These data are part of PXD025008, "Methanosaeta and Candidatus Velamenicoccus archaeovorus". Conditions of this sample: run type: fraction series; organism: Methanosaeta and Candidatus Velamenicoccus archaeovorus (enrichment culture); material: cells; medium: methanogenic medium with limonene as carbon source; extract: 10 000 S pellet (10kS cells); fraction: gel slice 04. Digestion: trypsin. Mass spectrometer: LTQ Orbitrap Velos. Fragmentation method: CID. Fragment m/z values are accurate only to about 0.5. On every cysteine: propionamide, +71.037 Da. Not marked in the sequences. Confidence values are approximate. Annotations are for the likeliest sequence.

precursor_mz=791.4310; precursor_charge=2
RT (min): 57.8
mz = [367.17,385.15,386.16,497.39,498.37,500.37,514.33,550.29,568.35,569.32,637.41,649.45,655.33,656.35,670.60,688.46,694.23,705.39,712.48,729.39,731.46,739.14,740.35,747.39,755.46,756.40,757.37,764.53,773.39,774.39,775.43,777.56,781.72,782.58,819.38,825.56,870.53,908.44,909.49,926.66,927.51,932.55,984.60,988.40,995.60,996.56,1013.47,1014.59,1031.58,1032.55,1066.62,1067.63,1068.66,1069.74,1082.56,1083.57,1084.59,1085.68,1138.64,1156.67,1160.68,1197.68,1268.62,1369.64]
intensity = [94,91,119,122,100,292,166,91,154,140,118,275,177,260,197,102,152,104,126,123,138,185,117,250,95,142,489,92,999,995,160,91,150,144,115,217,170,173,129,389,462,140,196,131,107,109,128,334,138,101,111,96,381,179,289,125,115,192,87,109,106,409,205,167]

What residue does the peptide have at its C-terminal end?
Residue: histidine (H).

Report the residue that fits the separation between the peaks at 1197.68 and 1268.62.
Here the gap is 70.94, a match for alanine (A) with its residue mass of 71.04.

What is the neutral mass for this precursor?
Take the m/z, subtract 1.00728, multiply what remains by 2, and you get 1580.847 Da.

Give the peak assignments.
y(8) = 757.37; y(10) = 927.51; b(14) = 1197.68; b(11) = 926.66; y(11) = 1014.59; y(7) = 656.35; b(10) = 825.56; b(15) = 1268.62; y(12) = 1085.68; b(8) = 655.33; b(11)-H2O = 908.44; y(9) = 870.53; b(16) = 1369.64; b(7) = 568.35; b(11)-H2O M+1 = 909.49; b(12) = 1013.47; b(9) = 712.48; b(6) = 497.39; b(8)-H2O = 637.41; b(13)-H2O = 1066.62; y(13) = 1156.67; b(12)-H2O = 995.60; y(4)-H2O = 367.17; y(4) = 385.15; b(7)-H2O = 550.29; y(13)-H2O = 1138.64

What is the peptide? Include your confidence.
- AAVLAAASGITSAIATGH | confident, 99%

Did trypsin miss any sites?
Zero.

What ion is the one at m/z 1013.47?
Ion: b(12). m/z: 1013.47. Corresponds to the first 12 residues (AAVLAAASGITS), charge 1+.

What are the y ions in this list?
y4, y7, y8, y9, y10, y11, y12 and y13.

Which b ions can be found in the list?
b6, b7, b8, b9, b10, b11, b12, b14, b15 and b16.